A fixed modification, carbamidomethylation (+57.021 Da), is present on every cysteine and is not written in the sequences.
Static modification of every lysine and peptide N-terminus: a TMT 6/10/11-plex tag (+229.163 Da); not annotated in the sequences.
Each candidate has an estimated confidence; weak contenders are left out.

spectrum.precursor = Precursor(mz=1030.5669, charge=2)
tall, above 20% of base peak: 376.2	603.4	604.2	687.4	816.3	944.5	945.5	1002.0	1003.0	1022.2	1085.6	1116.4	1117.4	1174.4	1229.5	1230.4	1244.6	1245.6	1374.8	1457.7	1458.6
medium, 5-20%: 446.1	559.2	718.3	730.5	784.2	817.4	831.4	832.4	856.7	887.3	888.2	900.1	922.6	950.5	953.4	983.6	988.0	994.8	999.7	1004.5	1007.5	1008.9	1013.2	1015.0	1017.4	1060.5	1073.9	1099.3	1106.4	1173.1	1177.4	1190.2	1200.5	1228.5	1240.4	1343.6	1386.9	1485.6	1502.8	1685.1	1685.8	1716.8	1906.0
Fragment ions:
376.2  y1
446.1  b2
559.2  b3
603.4  y3
604.2  y3 iso1
687.4  b4 or y10^2+
718.3  y4
816.3  b5
831.4  y5
887.3  b6
944.5  y6
1116.4  b8
1229.5  b9
1244.6  y9
1245.6  y9 iso1
1457.7  b11
Sequence: DTLQEANDILN(+0.98)NLK (very high)
Formula: C83[13C]8H152N20[15N]2O31
Monoisotopic mass: 2059.1203 Da
Precursor error: -0.5 ppm
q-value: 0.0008
Protein match: Laminin subunit gamma-1 (LAMC1, P11047)
Position in protein: 1358-1371
Taxon: Homo sapiens
Order not shown by the fragments: D1-T2, Q4-E5, N7-D8, N12-L13

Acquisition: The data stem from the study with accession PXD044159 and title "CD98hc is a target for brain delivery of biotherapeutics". Sampled organism(s): Homo sapiens. Protease: trypsin. The fragmentation method was CID, and the measurements were made on Orbitrap Fusion. Expect fragment mass errors of up to 0.5 m/z.